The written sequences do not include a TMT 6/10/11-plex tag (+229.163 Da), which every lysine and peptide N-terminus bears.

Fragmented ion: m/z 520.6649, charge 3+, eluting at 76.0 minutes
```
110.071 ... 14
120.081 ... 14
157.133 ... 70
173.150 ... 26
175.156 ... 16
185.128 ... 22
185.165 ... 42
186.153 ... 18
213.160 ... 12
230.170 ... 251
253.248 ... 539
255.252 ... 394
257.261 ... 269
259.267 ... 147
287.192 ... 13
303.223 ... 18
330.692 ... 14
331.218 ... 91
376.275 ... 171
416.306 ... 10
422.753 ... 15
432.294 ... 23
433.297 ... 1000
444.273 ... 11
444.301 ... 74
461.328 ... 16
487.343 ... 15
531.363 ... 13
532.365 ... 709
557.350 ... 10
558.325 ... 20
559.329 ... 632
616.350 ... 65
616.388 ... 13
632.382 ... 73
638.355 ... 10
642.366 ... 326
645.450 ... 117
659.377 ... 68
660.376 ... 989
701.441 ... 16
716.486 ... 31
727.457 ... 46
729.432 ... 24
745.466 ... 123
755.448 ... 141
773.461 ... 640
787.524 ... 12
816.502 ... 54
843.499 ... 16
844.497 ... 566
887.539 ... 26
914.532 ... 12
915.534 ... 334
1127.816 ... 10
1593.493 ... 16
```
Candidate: TLDTLAAIVGK 0.99
PTMs: only the fixed ones
Calculated mass: 1558.9700 Da
Mass error: +1.8 ppm
Bonds covered: 10 of 10
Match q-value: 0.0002
Order not fixed by the main ion series: none
Fragment assignments:
ion	m/z
internal-LA-CO	157.133
internal-LA	185.128
internal-IV-CO	185.165
internal-IV	213.160
intact tag	230.170
a1	303.223
b1	331.218
y1	376.275
a2	416.306
y2	433.297
b2	444.301
y3	532.365
b3	559.329
a4	632.382
b4-H2O	642.366
y4	645.450
b4	660.376
y5	716.486
a5	745.466
b5-H2O	755.448
b5	773.461
y6	787.524
a6	816.502
b6	844.497
a7	887.539
b7	915.534

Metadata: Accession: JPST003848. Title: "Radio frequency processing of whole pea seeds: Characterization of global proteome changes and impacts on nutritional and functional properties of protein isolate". Sample species: Lathyrus oleraceus subsp. oleraceus. Experimental condition: material: seed protein isolate. The digesting enzyme was trypsin. The mass spectrometer was Q Exactive.